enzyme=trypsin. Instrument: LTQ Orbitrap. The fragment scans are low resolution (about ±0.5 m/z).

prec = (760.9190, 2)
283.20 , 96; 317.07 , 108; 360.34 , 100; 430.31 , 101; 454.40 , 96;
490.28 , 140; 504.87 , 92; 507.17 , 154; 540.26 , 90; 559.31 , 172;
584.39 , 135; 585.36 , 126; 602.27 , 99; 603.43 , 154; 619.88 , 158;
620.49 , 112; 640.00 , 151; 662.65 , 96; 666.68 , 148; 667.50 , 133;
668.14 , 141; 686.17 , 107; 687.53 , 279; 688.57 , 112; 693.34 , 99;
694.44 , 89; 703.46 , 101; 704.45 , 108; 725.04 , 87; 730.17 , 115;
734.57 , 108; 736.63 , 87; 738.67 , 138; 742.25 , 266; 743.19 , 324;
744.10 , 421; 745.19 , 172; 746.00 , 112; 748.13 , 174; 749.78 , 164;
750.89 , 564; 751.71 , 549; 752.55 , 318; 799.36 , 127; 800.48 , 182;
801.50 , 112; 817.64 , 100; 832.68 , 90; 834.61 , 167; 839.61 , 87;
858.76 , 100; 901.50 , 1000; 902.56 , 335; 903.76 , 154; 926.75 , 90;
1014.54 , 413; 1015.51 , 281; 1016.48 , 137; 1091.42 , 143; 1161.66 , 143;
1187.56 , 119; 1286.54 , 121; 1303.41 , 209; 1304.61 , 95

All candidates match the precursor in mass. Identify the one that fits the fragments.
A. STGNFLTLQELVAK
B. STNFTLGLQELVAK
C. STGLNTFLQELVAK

Answer: A

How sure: 0.99
Marked peaks:
  317.07 y3
  360.34 b4
  430.31 y4
  490.28 b5-NH3
  507.17 b5
  559.31 y5
  602.27 b6-H2O
  620.49 b6
  687.53 y6
  688.57 y6 isotope
  800.48 y7
  801.50 y7 isotope
  901.50 y8
  902.56 y8 isotope
  1014.54 y9
  1015.51 y9 isotope
  1091.42 b10
  1161.66 y10
  1187.56 b11-NH3
  1286.54 b12-NH3